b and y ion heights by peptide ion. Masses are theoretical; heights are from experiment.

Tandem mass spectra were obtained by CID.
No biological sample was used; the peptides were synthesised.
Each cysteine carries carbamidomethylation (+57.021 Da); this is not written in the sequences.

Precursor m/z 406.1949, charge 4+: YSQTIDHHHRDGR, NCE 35
328.151  100 <b8^3>
486.903  70 <y12^3>
305.487  31 <y7^3>
457.726  25 <y7^2>
457.892  25 <y11^3>
389.197  21 <y6^2>
503.268  17 <y4>
415.206  10 <y10^3>
251.103  8 <b2>
622.306  6 <y10^2>
515.240  6 <y8^2>
381.524  5 <y9^3>
343.829  3 <y8^3>
232.140  3 <y2>
483.220  3 <b12^3>
373.837  3 <b9^3>
571.782  3 <y9^2>
708.320  2 <b6>
464.213  2 <b11^3>
175.119  1 <y1>
252.138  1 <y4^2>
347.167  1 <y3>
320.667  1 <y5^2>
593.293  1 <b5>
423.193  1 <b7^2>
259.800  1 <y6^3>
425.871  1 <b10^3>
560.252  1 <b9^2>
640.327  1 <y5>
845.379  1 <b7>
214.114  1 <y5^3>

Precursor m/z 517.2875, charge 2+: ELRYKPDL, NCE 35
452.766  100 <y7^2>
451.740  86 <b7^2>
690.393  60 <b5>
344.182  39 <y3>
396.224  12 <y6^2>
394.227  9 <b6^2>
399.235  6 <b3>
562.298  5 <b4>
635.340  4 <y5>
247.129  3 <y2>
472.277  3 <y4>
791.441  3 <y6>
787.446  2 <b6>
902.473  1 <b7>
243.134  1 <b2>
904.525  1 <y7>
345.700  1 <b5^2>

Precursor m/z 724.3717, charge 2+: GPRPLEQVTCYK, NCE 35
1138.567  100 <b10>
571.254  99 <y4>
877.489  97 <b8>
650.362  82 <b6>
1137.561  72 <y9>
978.537  69 <b9>
1301.631  64 <b11>
470.207  61 <y3>
651.319  54 <b11^2>
310.176  47 <y2>
670.323  45 <y5>
778.421  44 <b7>
311.183  43 <b3>
647.335  35 <y10^2>
569.284  30 <y9^2>
569.787  30 <b10^2>
489.772  27 <b9^2>
798.381  27 <y6>
521.319  23 <b5>
439.248  19 <b8^2>
927.424  13 <y7>
389.714  9 <b7^2>
464.216  5 <y7^2>
1040.508  5 <y8>
325.685  5 <b6^2>
408.235  4 <b4>
1293.662  2 <y10>

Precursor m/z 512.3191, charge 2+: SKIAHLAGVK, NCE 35
808.504  100 <y8>
695.420  88 <y7>
374.240  34 <y4>
877.525  32 <b9>
624.383  32 <y6>
216.134  27 <b2>
329.218  22 <b3>
246.181  20 <y2>
487.324  17 <y5>
404.756  15 <y8^2>
400.255  13 <b4>
439.266  12 <b9^2>
650.398  12 <b6>
537.314  10 <b5>
721.436  9 <b7>
303.203  8 <y3>
778.457  7 <b8>
312.695  5 <y6^2>
244.166  4 <y5^2>
389.732  3 <b8^2>
348.214  3 <y7^2>
269.161  3 <b5^2>
147.113  3 <y1>
361.221  2 <b7^2>
936.599  1 <y9>

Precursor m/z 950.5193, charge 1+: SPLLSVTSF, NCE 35
698.408  100 <b7>
597.361  92 <b6>
785.440  75 <b8>
411.260  57 <b4>
498.292  42 <b5>
653.350  27 <y6>
540.266  19 <y5>
298.176  17 <b3>
766.435  12 <y7>
354.166  7 <y3>
453.234  5 <y4>
863.487  4 <y8>

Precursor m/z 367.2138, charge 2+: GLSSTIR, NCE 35
563.315  100 <y5>
171.113  34 <b2>
338.703  24 <y6^2>
476.283  14 <y4>
258.145  10 <b3>
175.119  7 <y1>
345.177  7 <b4>
389.251  6 <y3>
282.161  6 <y5^2>
288.203  3 <y2>
559.309  3 <b6>
446.225  3 <b5>
676.399  1 <y6>

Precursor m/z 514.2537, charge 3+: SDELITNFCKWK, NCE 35
669.847  100 <y10^2>
605.326  41 <y9^2>
548.784  34 <y8^2>
492.242  20 <y7^2>
203.066  12 <b2>
727.361  11 <y11^2>
332.109  8 <b3>
445.193  7 <b4>
441.718  3 <y6^2>
558.277  3 <b5>
333.192  2 <y2>
697.824  1 <b11^2>
461.287  1 <y3>
311.163  1 <y4^2>
384.697  1 <y5^2>
882.429  1 <y6>
604.784  1 <b10^2>
621.318  1 <y4>
659.325  1 <b6>
768.386  1 <y5>
983.477  1 <y7>
147.113  1 <y1>
231.147  1 <y3^2>
773.368  1 <b7>
167.100  1 <y2^2>
1080.467  1 <b9>
1208.562  1 <b10>
920.436  1 <b8>
1209.645  1 <y9>
1096.561  1 <y8>